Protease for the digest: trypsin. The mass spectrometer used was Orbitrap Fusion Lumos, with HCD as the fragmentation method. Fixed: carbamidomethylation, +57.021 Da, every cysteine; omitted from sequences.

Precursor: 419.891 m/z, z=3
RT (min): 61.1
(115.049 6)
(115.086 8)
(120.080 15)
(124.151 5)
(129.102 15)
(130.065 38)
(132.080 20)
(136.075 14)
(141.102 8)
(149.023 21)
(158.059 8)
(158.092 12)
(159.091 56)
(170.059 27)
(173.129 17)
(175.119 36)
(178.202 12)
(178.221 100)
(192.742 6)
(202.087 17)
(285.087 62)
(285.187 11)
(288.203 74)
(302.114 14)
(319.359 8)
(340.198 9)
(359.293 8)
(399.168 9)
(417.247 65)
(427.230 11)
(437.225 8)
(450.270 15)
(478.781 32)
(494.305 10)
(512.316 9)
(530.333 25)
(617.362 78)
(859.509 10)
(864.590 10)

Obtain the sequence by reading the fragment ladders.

Precursor m/z 419.891, charge 3+, neutral mass 1256.651 Da.

y-ion ladder, read starting at the C-terminus, from H2O plus a proton (19.018):
y1 175.119: +156.101 = R
y2 288.203: +113.084 = L/I
y3 417.247: +129.044 = E
y4 530.333: +113.086 = L/I
y5 617.362: +87.029 = S
y(n) 859.509: +242.147 = a gap that could be K + N
Last y ion to MH+: 398.15 = an unresolved gap

b ladder, read from the N-terminal end, beginning with a proton (1.007):
b2 302.114: +301.107 = a gap that could be D + W
b3 399.168: +97.054 = P

Result: (301.107 Da)P(242.147 Da)SLELR, incomplete where a mass is shown. L = Leu or Ile.

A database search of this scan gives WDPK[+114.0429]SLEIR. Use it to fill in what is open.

- WD: calculated 301.106, observed 301.107
- K[+114.0429]: calculated 242.138, observed 242.147
Peptide mass: 1256.651 Da (calculated).

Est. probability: 0.99
Peaks accounted for:
| m/z | ion |
|---|---|
| 158.092 | y1-NH3 |
| 159.091 | imm W |
| 175.119 | y1 |
| 288.203 | y2 |
| 302.114 | b2 |
| 340.198 | int(PK[+114.0429]) |
| 399.168 | b3 |
| 417.247 | y3 |
| 427.230 | int(PK[+114.0429]S) |
| 478.781 | y7++ |
| 512.316 | y4-H2O |
| 530.333 | y4 |
| 617.362 | y5 |
| 859.509 | y6 |